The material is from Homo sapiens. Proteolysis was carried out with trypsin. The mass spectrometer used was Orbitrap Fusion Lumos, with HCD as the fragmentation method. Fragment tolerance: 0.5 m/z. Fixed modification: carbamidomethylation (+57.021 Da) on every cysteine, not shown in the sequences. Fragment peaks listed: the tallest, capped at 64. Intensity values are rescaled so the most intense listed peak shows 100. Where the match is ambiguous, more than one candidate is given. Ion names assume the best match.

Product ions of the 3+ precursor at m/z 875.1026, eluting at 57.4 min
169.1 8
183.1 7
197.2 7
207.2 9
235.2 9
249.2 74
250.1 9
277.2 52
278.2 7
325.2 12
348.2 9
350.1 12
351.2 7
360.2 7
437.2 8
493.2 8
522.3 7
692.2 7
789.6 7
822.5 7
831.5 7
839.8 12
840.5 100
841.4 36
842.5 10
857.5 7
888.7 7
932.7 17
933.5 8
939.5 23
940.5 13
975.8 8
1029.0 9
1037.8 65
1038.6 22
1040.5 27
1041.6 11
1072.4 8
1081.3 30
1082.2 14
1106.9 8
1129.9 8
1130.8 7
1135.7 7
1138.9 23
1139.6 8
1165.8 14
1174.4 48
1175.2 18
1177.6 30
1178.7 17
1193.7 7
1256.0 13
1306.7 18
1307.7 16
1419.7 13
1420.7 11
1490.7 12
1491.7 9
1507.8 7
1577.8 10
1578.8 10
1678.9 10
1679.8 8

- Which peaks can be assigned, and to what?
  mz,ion
493.2,y5
840.5,y8 +PSY
939.5,y9 +V
1040.5,y10 +T
1177.6,y11 +H
1306.7,y12 +E
1419.7,y13 +L
1490.7,y14 +A
1577.8,y15 +S
789.6,y15++
1678.9,y16 +T
839.8,y16++
1037.8,y20++
692.2,y20+++
1081.3,y21++ +S
1138.9,y22++ +D
1174.4,y23++ +A
1256.0,y24++ +Y
277.2,b2 +IY
348.2,b3 +A
822.5,y8-H2O
857.5,b8-NH3
975.8,b19-H2O++
249.2,a2
522.3,a5
932.7,y18++ or b18-NH3++
841.4,y8 iso1
940.5,y9 iso1
1041.6,y10 iso1
1178.7,y11 iso1
1307.7,y12 iso1
1420.7,y13 iso1
1491.7,y14 iso1
1578.8,y15 iso1
1679.8,y16 iso1

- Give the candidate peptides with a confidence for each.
  IYADSPLNATSALEHTVPSYSSSGR (high)

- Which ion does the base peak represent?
  It is y8 at m/z 840.5: the last 8 residues (PSYSSSGR), charge 1+.

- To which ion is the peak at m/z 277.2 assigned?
  At m/z 277.2: b2, corresponding to the first 2 residues (IY), charge 1+.

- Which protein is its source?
  Cardiomyopathy-associated protein 5 (CMYA5, Q8N3K9), residues 326 to 350.